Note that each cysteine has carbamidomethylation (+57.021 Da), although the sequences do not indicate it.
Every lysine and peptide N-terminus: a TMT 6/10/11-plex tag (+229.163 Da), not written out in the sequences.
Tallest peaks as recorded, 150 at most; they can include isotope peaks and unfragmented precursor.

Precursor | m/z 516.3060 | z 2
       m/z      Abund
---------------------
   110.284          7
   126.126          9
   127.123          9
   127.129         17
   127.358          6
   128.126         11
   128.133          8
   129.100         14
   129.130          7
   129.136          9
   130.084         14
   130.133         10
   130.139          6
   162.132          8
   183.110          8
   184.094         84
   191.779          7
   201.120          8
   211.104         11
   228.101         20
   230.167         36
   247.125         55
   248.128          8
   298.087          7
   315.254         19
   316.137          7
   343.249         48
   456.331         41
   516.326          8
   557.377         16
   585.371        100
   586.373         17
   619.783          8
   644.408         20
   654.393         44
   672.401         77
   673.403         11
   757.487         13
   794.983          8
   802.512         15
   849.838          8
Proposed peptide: LILSEVE, probability 0.40 or ILLSEVE, probability 0.40 or other, probability 0.20
I/L variants: identical fragment masses.
Measured neutral mass: 1030.597 Da
What each peak is under the best match: 247.125: y2 | 343.249: b1 | 456.331: b2 | 315.254: a1 | 126.126: reporter | 127.123: reporter | 127.129: reporter | 128.126: reporter | 128.133: reporter | 129.130: reporter | 129.136: reporter | 130.133: reporter | 130.139: reporter | 248.128: y2 13C

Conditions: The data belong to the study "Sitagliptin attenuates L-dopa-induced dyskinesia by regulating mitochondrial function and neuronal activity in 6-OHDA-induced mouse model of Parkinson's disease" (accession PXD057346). Sample origin: Mus musculus. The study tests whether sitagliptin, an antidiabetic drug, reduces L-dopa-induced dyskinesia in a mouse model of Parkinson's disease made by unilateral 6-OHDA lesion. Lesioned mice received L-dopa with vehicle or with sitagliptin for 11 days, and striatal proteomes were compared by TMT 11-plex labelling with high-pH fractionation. Recorded for this sample: run type: fraction series; material: striatum; mixed conditions: vehicle + L-dopa and sitagliptin + L-dopa; fraction: fraction 11. The enzyme used for digestion was trypsin. MS2 spectra: HCD, acquired on Orbitrap Exploris 240.